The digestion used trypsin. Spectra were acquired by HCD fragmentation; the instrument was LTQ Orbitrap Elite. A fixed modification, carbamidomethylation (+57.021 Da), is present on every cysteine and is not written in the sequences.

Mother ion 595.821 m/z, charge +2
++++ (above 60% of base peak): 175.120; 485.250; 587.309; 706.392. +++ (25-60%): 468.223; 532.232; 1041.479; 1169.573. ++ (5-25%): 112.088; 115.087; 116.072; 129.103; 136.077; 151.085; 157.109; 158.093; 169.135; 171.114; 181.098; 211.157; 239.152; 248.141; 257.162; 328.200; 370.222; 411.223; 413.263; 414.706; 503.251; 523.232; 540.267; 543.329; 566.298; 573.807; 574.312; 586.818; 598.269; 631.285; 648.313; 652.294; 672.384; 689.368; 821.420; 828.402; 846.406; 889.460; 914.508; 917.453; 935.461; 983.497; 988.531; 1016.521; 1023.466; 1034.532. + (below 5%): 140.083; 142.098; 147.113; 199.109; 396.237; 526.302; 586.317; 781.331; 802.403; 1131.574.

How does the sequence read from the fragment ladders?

The neutral mass is 1189.627 Da for the 2+ precursor at m/z 595.821.

y series, read from the C-terminus, beginning at water plus a proton (19.018):
y1 175.120: +156.102 = R
y? 543.329: +368.209 = an unread stretch
y? 706.392: +163.063 = Y
y? 821.420: +115.028 = D
y? 935.461: +114.041 = N
y? 1034.532: +99.071 = V
Last y ion to whole peptide (MH+): 156.10 = R

b series, read from the N-terminus, beginning at a proton (1.007):
b? 370.222: +369.215 = an unread stretch
b? 485.250: +115.028 = D
b? 648.313: +163.063 = Y
b? 917.453: +269.140 = an unread stretch
b? 1016.521: +99.068 = V
Going from the last b ion to the whole peptide (MH+ minus water): 156.10 = R

These singly charged ions give only part of the sequence: RVNDY<gap 269.140>VR.

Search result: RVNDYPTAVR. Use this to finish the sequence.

The gap of 269.140 is PTA, calculated 269.138.
Peptide mass: 1189.620 Da (calculated).

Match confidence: confident, 99%
Peak assignments: 112.09: immonium R-NH3 | 136.08: immonium Y | 157.11: y1-H2O | 158.09: y1-NH3 | 171.11: internal AV | 175.12: y1 | 181.10: internal PT-H2O | 199.11: internal PT | 239.15: b2-NH3 | 257.16: y2-NH3 | 328.20: y3-NH3 | 370.22: b3 | 414.71: b7-H2O++ | 468.22: b4-NH3 | 485.25: b4 | 526.30: y5-NH3 | 543.33: y5 | 586.82: p-H2O++ | 587.31: p-NH3++ | 631.29: b5-NH3 | 648.31: b5 | 689.37: y6-NH3 | 706.39: y6 | 821.42: y7 | 828.40: b7-H2O | 889.46: a8 | 917.45: b8 | 935.46: y8 | 988.53: a9 | 1016.52: b9 | 1034.53: y9